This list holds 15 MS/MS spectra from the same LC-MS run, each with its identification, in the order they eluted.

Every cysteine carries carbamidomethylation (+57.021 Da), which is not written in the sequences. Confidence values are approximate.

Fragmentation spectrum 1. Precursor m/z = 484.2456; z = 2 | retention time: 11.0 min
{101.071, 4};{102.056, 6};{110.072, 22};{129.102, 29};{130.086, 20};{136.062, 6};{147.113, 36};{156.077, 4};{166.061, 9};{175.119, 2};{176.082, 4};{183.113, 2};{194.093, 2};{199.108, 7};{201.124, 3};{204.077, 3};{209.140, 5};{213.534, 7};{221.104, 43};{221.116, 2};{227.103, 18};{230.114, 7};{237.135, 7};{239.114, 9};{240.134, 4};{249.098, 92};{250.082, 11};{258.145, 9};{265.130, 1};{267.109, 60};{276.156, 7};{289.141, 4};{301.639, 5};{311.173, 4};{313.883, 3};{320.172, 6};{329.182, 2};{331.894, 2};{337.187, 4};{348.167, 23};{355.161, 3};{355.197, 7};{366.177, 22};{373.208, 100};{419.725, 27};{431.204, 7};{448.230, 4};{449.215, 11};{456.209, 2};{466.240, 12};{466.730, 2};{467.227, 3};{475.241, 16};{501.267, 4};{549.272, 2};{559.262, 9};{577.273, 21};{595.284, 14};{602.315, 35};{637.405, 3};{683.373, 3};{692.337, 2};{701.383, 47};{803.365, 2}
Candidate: EHVTQPEK
P(correct): 99%
What each peak is:
101.07	Q immonium
102.06	a1+
110.07	H immonium
129.10	y1-H2O+
130.09	y1-NH3+
147.11	y1+
183.11	int VT-H2O
199.11	int PE-CO
201.12	int VT
209.14	int HV-CO
227.10	int PE
230.11	int TQ
237.14	int HV
239.11	a2+
249.10	b2-H2O+
258.15	y2-H2O+
267.11	b2+
276.16	y2+
289.14	b5-H2O++
311.17	int VTQ-H2O
329.18	int VTQ
348.17	b3-H2O+
355.16	int QPE
355.20	y3-H2O+
366.18	b3+
373.21	y3+
419.73	y7++
449.22	b4-H2O+
456.21	int TQPE
466.24	int HVTQ
467.23	b4+
475.24	precursor-H2O++
501.27	y4+
577.27	b5-H2O+
595.28	b5+
602.32	y5+
683.37	y6-H2O+
692.34	b6+
701.38	y6+
803.37	b7-H2O+

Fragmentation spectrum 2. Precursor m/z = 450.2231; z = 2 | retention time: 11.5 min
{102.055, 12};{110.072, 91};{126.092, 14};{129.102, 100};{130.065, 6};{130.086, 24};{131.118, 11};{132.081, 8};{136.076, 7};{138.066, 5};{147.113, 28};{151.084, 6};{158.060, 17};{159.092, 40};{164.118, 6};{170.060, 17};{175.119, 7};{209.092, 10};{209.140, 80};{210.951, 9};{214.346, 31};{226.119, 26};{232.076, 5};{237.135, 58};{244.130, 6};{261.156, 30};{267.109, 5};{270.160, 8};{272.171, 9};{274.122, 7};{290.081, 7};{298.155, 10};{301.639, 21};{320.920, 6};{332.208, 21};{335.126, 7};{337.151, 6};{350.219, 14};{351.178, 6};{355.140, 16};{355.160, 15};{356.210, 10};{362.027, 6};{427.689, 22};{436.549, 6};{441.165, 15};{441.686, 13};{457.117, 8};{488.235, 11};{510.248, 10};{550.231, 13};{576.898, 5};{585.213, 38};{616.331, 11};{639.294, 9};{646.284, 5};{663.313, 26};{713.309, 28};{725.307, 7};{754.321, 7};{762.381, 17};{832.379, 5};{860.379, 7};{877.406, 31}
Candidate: HVLCENK
P(correct): 99%
What each peak is:
102.06	E immonium
110.07	H immonium
129.10	y1-H2O+
130.09	y1-NH3+
147.11	y1+
209.14	a2+
237.14	b2+
244.13	y2-NH3+
261.16	y2+
332.21	b3-H2O+
350.22	b3+
510.25	b4+
550.23	y4+
639.29	b5+
646.28	y5-NH3+
663.31	y5+
762.38	y6+

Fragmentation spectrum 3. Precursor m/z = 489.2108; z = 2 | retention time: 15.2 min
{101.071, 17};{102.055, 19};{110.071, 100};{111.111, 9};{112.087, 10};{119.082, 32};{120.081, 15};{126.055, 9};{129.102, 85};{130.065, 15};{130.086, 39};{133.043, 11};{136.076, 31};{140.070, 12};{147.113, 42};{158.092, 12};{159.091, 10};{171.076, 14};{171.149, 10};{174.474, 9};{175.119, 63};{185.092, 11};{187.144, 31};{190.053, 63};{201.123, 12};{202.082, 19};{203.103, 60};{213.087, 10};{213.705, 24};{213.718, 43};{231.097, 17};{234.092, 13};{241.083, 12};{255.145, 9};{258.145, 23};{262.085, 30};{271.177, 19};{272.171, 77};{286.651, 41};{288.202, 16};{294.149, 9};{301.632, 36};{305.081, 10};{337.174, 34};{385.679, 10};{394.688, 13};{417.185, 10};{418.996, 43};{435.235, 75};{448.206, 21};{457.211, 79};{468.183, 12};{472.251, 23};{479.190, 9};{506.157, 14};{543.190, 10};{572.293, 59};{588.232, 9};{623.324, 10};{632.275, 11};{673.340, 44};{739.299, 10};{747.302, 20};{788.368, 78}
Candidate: [+42.0106]-M[+15.9949]DTHYPR
P(correct): 99%
What each peak is:
110.07	H immonium
112.09	R-NH3 immonium
136.08	Y immonium
158.09	y1-NH3+
175.12	y1+
190.05	b1+
241.08	b2-CH4SO+
255.15	y2-NH3+
272.17	y2+
286.65	y4++
305.08	b2+
337.17	y5++
385.68	y6-H2O++
394.69	y6++
435.24	y3+
457.21	precursor-CH4SO++
479.19	b4-CH4SO+
543.19	b4+
572.29	y4+
673.34	y5+
739.30	b6-CH4SO+
788.37	y6+

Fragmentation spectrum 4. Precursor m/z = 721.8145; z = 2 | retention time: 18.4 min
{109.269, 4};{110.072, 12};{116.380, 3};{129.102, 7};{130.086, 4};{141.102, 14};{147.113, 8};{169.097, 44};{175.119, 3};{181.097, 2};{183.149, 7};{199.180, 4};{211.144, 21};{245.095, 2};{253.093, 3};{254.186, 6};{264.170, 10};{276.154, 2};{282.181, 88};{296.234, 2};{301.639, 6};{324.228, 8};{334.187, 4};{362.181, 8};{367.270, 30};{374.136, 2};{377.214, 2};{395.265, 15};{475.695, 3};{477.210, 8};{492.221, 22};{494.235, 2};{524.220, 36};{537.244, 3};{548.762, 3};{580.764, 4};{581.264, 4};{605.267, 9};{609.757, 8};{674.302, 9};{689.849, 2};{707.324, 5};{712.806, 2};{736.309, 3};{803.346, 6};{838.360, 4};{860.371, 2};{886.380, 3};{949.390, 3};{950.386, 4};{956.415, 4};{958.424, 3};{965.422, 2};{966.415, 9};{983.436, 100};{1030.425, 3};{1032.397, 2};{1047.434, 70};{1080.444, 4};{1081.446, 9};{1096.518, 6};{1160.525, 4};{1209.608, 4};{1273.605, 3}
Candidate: [-17.0265]-QIHDQMTQDSEK
P(correct): 90%
What each peak is:
110.07	H immonium
129.10	y1-H2O+
130.09	y1-NH3+
147.11	y1+
276.15	y2+
334.19	a3+
362.18	b3+
477.21	b4+
605.27	b5+
609.76	y10++
707.32	y6+
712.81	precursor-H2O++
736.31	b6+
838.36	y7+
949.39	y8-NH3+
965.42	b8+
966.42	y8+
1080.44	b9+
1081.45	y9+
Probable co-eluting peptide: APLIPM[+15.9949]EHCTTR (2+, m/z 721.35): b2+ 169.10, y1+ 175.12, b3+ 282.18, y3+ 377.21, b4+ 395.27, y4+ 537.24, y5+ 674.30, y6+ 803.35, y7+ 950.39, y8+ 1047.43, y9+ 1160.53, y10+ 1273.61

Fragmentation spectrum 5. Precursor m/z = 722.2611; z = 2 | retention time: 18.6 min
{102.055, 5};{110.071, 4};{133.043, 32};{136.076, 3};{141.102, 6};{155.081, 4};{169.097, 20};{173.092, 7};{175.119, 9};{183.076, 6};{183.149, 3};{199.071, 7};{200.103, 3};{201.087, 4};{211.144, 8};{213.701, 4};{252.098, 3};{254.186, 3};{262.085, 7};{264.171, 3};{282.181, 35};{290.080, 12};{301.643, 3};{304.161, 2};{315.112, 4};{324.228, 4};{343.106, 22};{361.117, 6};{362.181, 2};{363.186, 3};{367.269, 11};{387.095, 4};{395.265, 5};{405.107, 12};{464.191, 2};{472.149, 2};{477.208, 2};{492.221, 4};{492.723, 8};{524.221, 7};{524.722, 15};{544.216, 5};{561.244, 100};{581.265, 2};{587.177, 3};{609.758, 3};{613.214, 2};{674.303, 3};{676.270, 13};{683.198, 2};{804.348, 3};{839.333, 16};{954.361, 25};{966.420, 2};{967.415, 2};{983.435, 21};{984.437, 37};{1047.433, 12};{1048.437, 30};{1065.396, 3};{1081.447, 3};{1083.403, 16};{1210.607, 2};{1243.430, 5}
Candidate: EACEDYDPCER
P(correct): 99%
What each peak is:
102.06	a1+
133.04	C(cam) immonium
136.08	Y immonium
173.09	a2+
175.12	y1+
183.08	b2-H2O+
201.09	b2+
262.09	int CE-CO
290.08	int CE
304.16	y2+
343.11	b3-H2O+
361.12	b3+
387.10	int CED-H2O
405.11	int CED
464.19	y3+
472.15	b4-H2O+
544.22	y4-NH3+
561.24	y4+
587.18	b5-H2O+
613.21	y9-H2O++
676.27	y5+
839.33	y6+
954.36	y7+
1065.40	y8-H2O+
1083.40	y8+
1243.43	y9+
Probable co-eluting peptide: APLIPM[+15.9949]EHCTTR (2+, m/z 721.35): b2+ 169.10, b3+ 282.18, b4+ 395.27, y5+ 674.30, y8+ 1047.43

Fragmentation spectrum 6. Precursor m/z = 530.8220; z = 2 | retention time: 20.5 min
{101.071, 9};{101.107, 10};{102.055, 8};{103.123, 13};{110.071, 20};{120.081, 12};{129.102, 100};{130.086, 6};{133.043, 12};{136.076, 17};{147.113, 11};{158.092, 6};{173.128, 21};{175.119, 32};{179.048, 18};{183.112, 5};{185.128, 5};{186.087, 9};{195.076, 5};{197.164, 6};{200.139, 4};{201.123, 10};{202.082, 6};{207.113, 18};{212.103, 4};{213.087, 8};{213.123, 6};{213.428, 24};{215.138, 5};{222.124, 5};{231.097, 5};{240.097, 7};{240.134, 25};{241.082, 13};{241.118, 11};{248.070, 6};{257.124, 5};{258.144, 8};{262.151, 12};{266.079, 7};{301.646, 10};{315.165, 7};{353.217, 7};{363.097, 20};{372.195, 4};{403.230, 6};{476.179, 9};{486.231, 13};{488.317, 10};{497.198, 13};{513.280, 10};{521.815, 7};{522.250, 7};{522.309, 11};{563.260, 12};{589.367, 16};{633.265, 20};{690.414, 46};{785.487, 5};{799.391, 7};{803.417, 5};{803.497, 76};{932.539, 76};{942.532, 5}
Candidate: KELTTSILR
P(correct): 99%
What each peak is:
101.11	a1+
102.06	E immonium
158.09	y1-NH3+
175.12	y1+
240.13	b2-H2O+
241.12	b2-NH3+
258.14	b2+
353.22	b3-H2O+
488.32	y4+
521.82	precursor-H2O++
522.31	precursor-NH3++
589.37	y5+
690.41	y6+
785.49	y7-H2O+
803.50	y7+
932.54	y8+

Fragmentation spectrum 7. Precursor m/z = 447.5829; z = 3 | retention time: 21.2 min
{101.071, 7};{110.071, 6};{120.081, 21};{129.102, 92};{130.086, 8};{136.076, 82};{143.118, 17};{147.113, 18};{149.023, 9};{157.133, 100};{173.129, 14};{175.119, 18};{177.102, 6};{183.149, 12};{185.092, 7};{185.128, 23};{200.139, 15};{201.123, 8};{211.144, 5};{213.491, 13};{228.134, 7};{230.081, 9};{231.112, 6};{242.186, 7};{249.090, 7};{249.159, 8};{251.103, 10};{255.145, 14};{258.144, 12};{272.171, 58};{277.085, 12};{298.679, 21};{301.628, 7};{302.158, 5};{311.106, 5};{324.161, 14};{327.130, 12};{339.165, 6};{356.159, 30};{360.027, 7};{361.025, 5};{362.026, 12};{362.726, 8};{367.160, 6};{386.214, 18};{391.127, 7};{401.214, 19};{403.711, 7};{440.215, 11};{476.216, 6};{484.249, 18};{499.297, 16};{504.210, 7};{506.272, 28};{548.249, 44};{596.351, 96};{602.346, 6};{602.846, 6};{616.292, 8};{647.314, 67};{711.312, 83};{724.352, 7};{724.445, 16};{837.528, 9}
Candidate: M[+15.9949]ENIIKPINPR
P(correct): 99%
What each peak is:
175.12	y1+
249.09	a2+
255.15	y2-NH3+
272.17	y2+
277.09	b2+
298.68	y5++
327.13	b3-CH4SO+
362.73	y6++
386.21	y3+
391.13	b3+
440.22	b4-CH4SO+
476.22	a4+
499.30	y4+
504.21	b4+
596.35	y5+
724.45	y6+
837.53	y7+

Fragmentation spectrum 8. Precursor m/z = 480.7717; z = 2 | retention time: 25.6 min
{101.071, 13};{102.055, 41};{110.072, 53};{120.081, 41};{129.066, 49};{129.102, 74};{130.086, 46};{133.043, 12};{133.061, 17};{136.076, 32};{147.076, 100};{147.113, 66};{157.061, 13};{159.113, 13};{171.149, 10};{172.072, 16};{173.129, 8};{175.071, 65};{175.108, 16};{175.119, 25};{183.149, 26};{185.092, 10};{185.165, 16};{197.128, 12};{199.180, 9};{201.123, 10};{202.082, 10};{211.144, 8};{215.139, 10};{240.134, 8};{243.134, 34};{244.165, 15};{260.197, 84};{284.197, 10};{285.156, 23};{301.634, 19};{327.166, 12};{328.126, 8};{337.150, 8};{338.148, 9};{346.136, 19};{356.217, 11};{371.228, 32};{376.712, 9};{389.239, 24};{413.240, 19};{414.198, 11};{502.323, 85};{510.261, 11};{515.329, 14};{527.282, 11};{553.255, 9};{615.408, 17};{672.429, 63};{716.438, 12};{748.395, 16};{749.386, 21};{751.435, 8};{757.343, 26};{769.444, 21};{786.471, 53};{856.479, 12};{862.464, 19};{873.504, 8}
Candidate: SSNGILEIK
P(correct): 99%
What each peak is:
102.06	E immonium
129.10	y1-H2O+
130.09	y1-NH3+
147.08	a2+
147.11	y1+
157.06	b2-H2O+
172.07	int NG
175.07	b2+
202.08	int SN
215.14	int LE-CO
243.13	int LE
260.20	y2+
284.20	int GIL
285.16	int NGI
328.13	b4-H2O+
346.14	b4+
356.22	int ILE
371.23	y3-H2O+
389.24	y3+
413.24	int GILE
502.32	y4+
615.41	y5+
672.43	y6+
769.44	y7-NH3+
786.47	y7+
856.48	y8-NH3+
873.50	y8+

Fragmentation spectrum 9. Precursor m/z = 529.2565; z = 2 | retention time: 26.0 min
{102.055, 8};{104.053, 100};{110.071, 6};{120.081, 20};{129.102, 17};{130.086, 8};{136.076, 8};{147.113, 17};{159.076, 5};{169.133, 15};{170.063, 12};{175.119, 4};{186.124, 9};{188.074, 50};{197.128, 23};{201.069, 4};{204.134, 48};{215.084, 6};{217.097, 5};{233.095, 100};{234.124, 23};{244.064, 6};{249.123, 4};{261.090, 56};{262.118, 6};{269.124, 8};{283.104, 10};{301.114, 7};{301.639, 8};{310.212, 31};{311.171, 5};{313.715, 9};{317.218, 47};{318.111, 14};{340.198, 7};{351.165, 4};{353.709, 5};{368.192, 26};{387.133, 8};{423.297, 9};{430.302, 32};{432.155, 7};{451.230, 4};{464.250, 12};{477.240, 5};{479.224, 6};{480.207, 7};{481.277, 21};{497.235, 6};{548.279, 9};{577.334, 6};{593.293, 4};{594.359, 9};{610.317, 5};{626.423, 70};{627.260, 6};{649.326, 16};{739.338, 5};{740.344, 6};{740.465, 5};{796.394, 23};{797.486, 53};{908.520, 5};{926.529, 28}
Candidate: NFFTASAGSR
P(correct): 90%
What each peak is:
120.08	F immonium
175.12	y1+
234.12	a2+
262.12	b2+
477.24	y5+
548.28	y6+
649.33	y7+
739.34	b7+
796.39	y8+

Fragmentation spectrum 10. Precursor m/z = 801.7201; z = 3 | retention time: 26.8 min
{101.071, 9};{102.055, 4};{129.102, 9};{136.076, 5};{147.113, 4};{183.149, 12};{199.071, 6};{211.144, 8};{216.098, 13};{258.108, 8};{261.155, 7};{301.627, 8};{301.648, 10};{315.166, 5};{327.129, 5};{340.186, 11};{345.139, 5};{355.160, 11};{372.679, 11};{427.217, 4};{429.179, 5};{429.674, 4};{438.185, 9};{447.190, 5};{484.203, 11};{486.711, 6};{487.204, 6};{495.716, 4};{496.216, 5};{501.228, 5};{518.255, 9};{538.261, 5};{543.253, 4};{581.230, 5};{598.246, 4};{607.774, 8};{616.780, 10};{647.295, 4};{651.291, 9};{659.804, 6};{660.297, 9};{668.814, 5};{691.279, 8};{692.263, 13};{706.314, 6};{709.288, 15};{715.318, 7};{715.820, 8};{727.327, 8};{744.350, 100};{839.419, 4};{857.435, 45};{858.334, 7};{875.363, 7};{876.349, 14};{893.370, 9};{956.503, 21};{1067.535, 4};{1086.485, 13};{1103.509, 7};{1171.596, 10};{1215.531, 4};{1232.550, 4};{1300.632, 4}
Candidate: QEADHQPSPIESQVLPEQENK
P(correct): 99%
What each peak is:
101.07	a1+
102.06	E immonium
129.10	y1-H2O+
147.11	y1+
183.15	int PI-CO
211.14	int PI
216.10	int SQ
258.11	b2+
261.16	y2+
315.17	int SQV
327.13	int ESQ-H2O
340.19	int PIE
345.14	int ESQ
355.16	int PEQ
372.68	y6++
427.22	int SPIE
438.19	b8-H2O++
447.19	b8++
484.20	int PEQE
486.71	b9-H2O++
487.20	b9-NH3++
495.72	b9++
501.23	y4-NH3+
518.26	y4+
543.25	b10-H2O++
581.23	b5+
598.25	int PEQEN
607.77	b11-H2O++
616.78	b11++
647.30	y5+
651.29	b12-H2O++
660.30	b12++
691.28	b6-H2O+
692.26	b6-NH3+
709.29	b6+
715.32	b13-H2O++
715.82	b13-H2O++ M+1
727.33	y6-NH3+
744.35	y6+
839.42	y7-H2O+
857.44	y7+
875.36	b8-H2O+
876.35	b8-NH3+
893.37	b8+
956.50	y8+
1067.54	y9-NH3+
1086.49	b10-NH3+
1103.51	b10+
1171.60	y10+
1215.53	b11-NH3+
1232.55	b11+
1300.63	y11+

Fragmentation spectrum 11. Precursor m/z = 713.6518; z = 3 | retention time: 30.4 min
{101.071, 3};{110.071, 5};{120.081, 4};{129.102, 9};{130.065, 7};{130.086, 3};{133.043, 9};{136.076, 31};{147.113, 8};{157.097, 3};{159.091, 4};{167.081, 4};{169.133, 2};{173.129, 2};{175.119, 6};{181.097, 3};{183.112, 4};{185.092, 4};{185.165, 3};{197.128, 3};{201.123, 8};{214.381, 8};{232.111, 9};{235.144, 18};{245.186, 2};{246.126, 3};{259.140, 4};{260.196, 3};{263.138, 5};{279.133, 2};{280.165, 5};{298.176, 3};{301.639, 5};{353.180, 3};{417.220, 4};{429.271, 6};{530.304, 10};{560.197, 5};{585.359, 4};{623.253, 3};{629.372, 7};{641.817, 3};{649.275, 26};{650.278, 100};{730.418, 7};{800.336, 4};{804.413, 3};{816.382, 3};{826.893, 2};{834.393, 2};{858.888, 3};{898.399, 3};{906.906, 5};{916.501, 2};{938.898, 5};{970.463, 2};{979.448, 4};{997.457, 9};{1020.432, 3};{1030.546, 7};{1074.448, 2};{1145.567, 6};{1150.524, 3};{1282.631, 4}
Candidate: VYCDM[+15.9949]ATHDGGWTVIQNR
P(correct): 99%
What each peak is:
101.07	Q immonium
110.07	H immonium
133.04	C(cam) immonium
136.08	Y immonium
159.09	W immonium
175.12	y1+
235.14	a2+
263.14	b2+
417.22	y3+
530.30	y4+
629.37	y5+
641.82	y11++
730.42	y6+
826.89	y15-CH4SO++
858.89	y15++
906.91	y16-CH4SO++
916.50	y7+
938.90	y16++
1020.43	y17++
1030.55	y9+
1145.57	y10+
1282.63	y11+

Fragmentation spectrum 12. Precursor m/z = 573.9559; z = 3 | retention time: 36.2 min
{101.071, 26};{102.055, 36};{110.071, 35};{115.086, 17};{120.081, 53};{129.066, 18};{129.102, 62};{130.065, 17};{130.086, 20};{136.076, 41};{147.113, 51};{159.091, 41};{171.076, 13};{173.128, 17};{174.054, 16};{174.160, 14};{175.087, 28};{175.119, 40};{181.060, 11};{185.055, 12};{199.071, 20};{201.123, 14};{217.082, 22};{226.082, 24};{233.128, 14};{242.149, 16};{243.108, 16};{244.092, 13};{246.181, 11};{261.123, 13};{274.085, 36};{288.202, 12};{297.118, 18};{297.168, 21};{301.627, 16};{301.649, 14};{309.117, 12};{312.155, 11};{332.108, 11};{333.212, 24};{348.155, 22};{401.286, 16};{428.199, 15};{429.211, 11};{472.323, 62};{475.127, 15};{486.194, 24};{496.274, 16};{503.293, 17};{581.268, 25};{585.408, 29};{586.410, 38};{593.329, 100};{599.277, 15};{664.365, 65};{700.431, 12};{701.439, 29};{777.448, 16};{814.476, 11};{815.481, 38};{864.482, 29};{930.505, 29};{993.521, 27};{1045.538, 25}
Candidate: ENAGNLQESLAPYSVK
P(correct): 99%
What each peak is:
101.07	Q immonium
102.06	a1+
129.10	y1-H2O+
130.09	y1-NH3+
136.08	Y immonium
147.11	y1+
226.08	b2-H2O+
243.11	int NAG
244.09	b2+
246.18	y2+
297.12	b3-H2O+
297.17	y5++
333.21	y3+
348.16	int PYS
486.19	b5+
496.27	y4+
581.27	b6-H2O+
593.33	y5+
599.28	b6+
664.37	y6+
777.45	y7+
864.48	y8+
993.52	y9+

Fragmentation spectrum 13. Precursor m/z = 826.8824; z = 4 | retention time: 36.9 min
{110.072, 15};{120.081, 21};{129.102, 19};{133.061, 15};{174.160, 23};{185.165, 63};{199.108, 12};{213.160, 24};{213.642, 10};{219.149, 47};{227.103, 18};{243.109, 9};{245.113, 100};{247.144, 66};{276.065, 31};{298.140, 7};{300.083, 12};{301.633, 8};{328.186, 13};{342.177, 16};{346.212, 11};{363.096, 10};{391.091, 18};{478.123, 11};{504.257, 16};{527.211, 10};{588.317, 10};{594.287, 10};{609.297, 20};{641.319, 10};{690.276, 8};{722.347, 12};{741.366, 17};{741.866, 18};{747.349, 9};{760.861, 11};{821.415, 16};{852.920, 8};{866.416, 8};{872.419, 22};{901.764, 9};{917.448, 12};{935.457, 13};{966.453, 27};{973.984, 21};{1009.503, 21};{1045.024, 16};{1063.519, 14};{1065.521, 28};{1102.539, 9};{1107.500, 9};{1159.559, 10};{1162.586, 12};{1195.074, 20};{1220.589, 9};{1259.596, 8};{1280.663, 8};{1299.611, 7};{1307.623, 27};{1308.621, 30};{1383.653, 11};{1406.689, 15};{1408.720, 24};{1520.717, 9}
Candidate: IVDCDSPEANDAALEALHYINTNHHHGYK
P(correct): 99%
What each peak is:
110.07	H immonium
129.10	y1-H2O+
185.17	a2+
213.16	b2+
298.14	y7+++
328.19	b3+
363.10	int CDS
391.09	int DCD
478.12	int DCDS
504.26	y4+
527.21	int PEAND
641.32	y5+
690.28	b6+
760.86	y12++
852.92	y14++
872.42	y23+++
917.45	y15++
973.98	y16++
1009.50	y17++
1045.02	y18++
1102.54	y19++
1107.50	y9+
1159.56	y20++
1195.07	y21++
1220.59	y10+
1259.60	y22++
1299.61	y23-NH3++
1383.65	y11+
1520.72	y12+

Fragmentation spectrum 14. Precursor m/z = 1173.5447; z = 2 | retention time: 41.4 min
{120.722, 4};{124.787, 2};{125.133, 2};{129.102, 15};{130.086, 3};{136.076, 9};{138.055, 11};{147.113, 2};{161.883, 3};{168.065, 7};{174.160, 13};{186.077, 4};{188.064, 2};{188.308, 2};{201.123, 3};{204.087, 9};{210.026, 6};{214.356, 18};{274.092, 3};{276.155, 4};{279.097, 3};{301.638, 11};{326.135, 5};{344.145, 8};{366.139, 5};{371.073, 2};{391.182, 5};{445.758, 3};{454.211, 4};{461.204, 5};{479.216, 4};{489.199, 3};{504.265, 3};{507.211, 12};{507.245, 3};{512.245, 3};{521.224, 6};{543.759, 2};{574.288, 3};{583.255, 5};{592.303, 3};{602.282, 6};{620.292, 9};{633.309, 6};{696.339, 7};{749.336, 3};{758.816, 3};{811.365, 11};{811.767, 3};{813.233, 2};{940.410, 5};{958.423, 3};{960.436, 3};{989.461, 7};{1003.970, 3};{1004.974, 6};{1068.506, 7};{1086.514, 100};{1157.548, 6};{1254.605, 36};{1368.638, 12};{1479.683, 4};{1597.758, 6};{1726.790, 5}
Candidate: EVDYIETQNPAPPCVEIDEK
P(correct): 99%
What each peak is:
129.10	y1-H2O+
130.09	y1-NH3+
136.08	Y immonium
147.11	y1+
201.12	a2+
276.16	y2+
279.10	int DY
326.14	b3-H2O+
344.15	b3+
391.18	y3+
454.21	int PPCV
479.22	a4+
489.20	b4-H2O+
504.27	y4+
507.21	b4+
507.25	int YIET
521.22	int DYIE
583.26	int PPCVE
602.28	b5-H2O+
620.29	b5+
633.31	y5+
696.34	int PPCVEI
749.34	b6+
960.44	b8-H2O+
989.46	y8+
1068.51	y9-H2O+
1086.51	y9+
1157.55	y10+
1254.61	y11+
1368.64	y12+
1479.68	y13-NH3+
1597.76	y14+
1726.79	y15+

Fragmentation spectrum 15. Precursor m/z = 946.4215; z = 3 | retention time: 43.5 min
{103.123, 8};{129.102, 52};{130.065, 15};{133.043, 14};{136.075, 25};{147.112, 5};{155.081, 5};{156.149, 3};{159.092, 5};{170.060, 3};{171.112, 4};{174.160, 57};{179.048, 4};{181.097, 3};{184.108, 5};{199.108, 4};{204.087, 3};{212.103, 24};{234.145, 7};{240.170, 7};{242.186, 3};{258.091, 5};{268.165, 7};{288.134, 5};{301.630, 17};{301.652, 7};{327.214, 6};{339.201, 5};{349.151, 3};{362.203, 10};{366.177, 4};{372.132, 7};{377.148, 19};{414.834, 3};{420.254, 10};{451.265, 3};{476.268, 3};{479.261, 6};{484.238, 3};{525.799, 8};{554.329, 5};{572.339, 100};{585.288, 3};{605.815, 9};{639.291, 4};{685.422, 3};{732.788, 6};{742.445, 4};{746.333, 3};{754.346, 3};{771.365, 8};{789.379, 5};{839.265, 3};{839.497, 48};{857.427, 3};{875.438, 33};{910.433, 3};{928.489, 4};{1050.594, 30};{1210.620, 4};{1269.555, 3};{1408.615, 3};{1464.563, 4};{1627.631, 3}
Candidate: WTGETTICDDNNGYCPNPGIPIGASK
P(correct): 90%
What each peak is:
129.10	y1-H2O+
133.04	C(cam) immonium
136.08	Y immonium
147.11	y1+
155.08	int PG
159.09	W immonium
171.11	int GI
184.11	int PN-CO
212.10	int PN
234.15	y2+
258.09	int CP
268.17	int PGI
288.13	b2+
339.20	int PIGA
362.20	y4+
366.18	int PNPG
372.13	int CPN
420.25	y9++
479.26	int PNPGI
525.80	y11++
554.33	y6-H2O+
572.34	y6+
605.82	y12++
685.42	y7+
742.45	y8+
771.37	b7-H2O+
789.38	b7+
839.50	y9+
1050.59	y11+
1210.62	y12+
1464.56	b13+
1627.63	b14+

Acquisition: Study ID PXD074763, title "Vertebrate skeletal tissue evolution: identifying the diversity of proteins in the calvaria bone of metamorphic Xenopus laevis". The biological source of the sample is Xenopus laevis. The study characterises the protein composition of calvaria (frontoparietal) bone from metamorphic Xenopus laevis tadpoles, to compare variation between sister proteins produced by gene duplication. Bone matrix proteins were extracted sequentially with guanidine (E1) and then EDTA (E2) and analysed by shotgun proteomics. The sample: material: calvaria bone (frontoparietal); time: stage NF60 (metamorphic tadpole). Digestion of the proteins employed trypsin. The spectra come from Q Exactive HF-X, and fragmentation was by HCD.